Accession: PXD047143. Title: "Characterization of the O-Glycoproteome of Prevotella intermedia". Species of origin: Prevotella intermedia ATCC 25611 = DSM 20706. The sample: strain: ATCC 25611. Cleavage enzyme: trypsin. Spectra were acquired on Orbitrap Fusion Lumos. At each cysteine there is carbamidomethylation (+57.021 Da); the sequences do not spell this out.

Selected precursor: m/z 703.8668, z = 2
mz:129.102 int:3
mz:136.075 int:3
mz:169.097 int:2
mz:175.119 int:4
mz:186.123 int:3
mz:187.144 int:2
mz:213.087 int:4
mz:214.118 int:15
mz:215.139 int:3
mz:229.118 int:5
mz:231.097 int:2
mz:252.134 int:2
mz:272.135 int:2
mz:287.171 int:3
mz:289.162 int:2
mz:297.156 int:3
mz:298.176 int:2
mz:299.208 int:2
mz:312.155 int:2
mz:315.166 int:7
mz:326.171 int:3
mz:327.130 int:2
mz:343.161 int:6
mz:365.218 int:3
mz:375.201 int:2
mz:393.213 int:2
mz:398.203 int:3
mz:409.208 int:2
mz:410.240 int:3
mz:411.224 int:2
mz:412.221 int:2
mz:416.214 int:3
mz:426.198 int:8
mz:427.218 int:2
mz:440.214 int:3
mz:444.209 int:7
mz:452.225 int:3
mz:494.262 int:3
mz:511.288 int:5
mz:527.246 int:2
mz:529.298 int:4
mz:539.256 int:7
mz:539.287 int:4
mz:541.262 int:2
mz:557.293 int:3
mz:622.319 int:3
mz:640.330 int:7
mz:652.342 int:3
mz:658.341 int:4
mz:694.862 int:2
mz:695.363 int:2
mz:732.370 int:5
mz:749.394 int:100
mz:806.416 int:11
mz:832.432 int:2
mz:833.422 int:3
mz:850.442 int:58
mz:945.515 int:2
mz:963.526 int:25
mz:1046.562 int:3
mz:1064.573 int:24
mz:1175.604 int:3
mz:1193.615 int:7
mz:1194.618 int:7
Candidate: not identified